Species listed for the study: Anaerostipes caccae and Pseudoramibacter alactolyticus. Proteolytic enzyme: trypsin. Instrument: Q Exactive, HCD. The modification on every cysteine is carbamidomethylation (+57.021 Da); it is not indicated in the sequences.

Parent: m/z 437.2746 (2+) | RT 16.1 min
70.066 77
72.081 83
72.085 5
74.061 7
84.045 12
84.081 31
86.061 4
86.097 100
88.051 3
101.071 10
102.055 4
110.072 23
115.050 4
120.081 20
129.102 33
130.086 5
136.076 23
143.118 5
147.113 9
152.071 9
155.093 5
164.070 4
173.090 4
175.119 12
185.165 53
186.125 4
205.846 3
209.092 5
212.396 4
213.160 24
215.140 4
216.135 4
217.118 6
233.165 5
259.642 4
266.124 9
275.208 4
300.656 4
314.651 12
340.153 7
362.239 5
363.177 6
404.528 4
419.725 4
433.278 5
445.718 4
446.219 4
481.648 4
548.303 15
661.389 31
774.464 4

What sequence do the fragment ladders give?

With m/z 437.2746 and charge 2+, the precursor has a neutral mass of 872.535 Da.

y ladder, read from the C-terminal end, beginning with water plus a proton (19.018):
y1 147.113: +128.095 = K
y2 275.208: +128.095 = K
y3 362.239: +87.031 = S
y4 433.278: +71.039 = A
y5 548.303: +115.025 = D
y6 661.389: +113.086 = L/I
y7 774.464: +113.075 = L/I
From the last y ion to the intact peptide (MH+): 99.08 = V

With a calculated mass of 872.533 Da, VLLDASKK is the matched peptide. Note that the steps do not separate L from I.

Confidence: 99%
Peak annotations: Imm-V 72.081, Imm-K-NH3 84.081, Imm-L/I 86.097, y1-H2O 129.102, y1-NH3 130.086, y1 147.113, a2 185.165, b2 213.160, int. SK 216.135, y2 275.208, y3 362.239, y4 433.278, y5 548.303, y6 661.389, y7 774.464